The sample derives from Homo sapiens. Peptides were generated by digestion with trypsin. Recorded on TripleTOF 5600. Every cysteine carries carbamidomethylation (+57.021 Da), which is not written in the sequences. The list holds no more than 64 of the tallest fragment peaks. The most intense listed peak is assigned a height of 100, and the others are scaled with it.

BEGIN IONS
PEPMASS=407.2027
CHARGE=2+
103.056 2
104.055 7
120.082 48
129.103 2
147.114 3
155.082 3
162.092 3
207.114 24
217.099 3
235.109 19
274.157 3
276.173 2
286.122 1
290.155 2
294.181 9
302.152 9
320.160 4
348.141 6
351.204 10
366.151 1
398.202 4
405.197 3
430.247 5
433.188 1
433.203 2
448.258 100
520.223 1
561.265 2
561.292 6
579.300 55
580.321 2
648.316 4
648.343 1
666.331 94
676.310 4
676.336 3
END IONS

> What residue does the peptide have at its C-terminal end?
Lysine (K)

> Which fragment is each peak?
y1+ at 147.114, y2+ at 294.181, y3+ at 351.204, y4+ at 448.258, y5+ at 579.300, y5++ at 290.155, y6+ at 666.331, b2+ at 235.109, b3+ at 366.151, b5+ at 520.223, y1-H2O+ at 129.103, y2-H2O+ at 276.173, y4-H2O+ at 430.247, y6-H2O+ at 648.316, b2-H2O+ at 217.099, b3-H2O+ at 348.141, a2+ at 207.114, precursor-H2O++ at 398.202, internal-PG at 155.082, internal-MPG at 286.122, internal-PGF at 302.152, immonium M at 104.055, immonium F at 120.082

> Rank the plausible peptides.
FSMPGFK
Est. probability: 0.99

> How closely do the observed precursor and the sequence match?
The expected m/z is 407.2018, making the error +2.1 ppm.

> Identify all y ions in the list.
y1, y2, y3, y4, y5 and y6.

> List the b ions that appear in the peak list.
b2, b3 and b5.